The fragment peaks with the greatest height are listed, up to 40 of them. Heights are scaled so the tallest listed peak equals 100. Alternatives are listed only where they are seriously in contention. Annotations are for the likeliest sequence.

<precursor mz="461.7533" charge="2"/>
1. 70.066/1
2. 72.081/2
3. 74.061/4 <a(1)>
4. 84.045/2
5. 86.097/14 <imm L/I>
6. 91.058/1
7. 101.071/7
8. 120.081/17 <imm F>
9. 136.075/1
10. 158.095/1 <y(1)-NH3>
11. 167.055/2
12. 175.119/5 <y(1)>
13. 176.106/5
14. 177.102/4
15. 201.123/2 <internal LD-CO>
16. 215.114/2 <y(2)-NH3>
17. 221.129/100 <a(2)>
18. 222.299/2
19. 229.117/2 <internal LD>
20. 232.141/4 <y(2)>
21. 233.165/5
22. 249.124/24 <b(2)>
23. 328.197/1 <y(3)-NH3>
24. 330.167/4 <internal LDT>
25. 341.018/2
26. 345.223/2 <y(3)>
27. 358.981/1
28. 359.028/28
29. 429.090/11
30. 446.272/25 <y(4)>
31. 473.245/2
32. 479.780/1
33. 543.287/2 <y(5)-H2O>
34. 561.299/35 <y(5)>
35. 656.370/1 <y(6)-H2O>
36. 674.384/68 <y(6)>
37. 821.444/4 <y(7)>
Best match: TFLDTIGR
Confidence: near certain, 99%
Close rivals: none found
Elemental formula: C41H67N11O13
Calculated mass: 921.4920 Da
Precursor error: +0.1 ppm
Share of listed intensity explained: 80%
Organism: Sordaria macrospora
Observed mass: 921.492 Da
Order not fixed by the main ion series: none

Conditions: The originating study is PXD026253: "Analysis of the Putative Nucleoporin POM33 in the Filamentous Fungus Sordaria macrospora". Sample origin: Sordaria macrospora. Mycelium grown 3 d in liquid BMM; anti-TagRFP-T immunoprecipitation on Protein G Dynabeads; SDS-PAGE, lanes cut into 4 pieces, tryptic in-gel digestion, C18 StageTips; nanoLC C18 94 min gradient, Q Exactive HF, top10 HCD DDA; MaxQuant LFQ. Conditions of this sample: material: mycelium; medium: biomalt maize medium (BMM), liquid; time: 3 days growth; extract: anti-TagRFP-T pulldown, in-gel tryptic digest. The proteins were cleaved with trypsin. These spectra were measured on Q Exactive HF. Fragment peaks have been charge-reduced to 1+ wherever their charge could be determined.